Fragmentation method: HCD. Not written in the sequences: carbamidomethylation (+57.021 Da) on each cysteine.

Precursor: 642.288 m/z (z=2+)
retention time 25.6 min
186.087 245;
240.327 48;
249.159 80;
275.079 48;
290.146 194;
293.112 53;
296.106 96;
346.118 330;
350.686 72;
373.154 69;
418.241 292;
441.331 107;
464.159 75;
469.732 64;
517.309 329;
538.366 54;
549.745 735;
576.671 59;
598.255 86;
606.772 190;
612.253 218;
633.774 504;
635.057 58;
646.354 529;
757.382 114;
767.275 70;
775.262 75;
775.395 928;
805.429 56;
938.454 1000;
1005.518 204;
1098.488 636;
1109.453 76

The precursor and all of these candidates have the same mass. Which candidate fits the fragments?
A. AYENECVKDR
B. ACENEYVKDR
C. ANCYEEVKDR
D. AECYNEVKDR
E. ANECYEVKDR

Candidate C.

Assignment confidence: almost certain
Explained peaks:
- b_2, 186.087
- internal NC, 275.079
- y_2, 290.146
- internal YE, 293.112
- b_3, 346.118
- y_3, 418.241
- y_7++, 469.732
- y_4, 517.309
- y_8++, 549.745
- y_9-NH3++, 598.255
- y_9++, 606.772
- p-NH3++, 633.774
- y_5, 646.354
- y_6-H2O, 757.382
- b_6, 767.275
- y_6, 775.395
- y_7, 938.454
- y_8, 1098.488
- b_9, 1109.453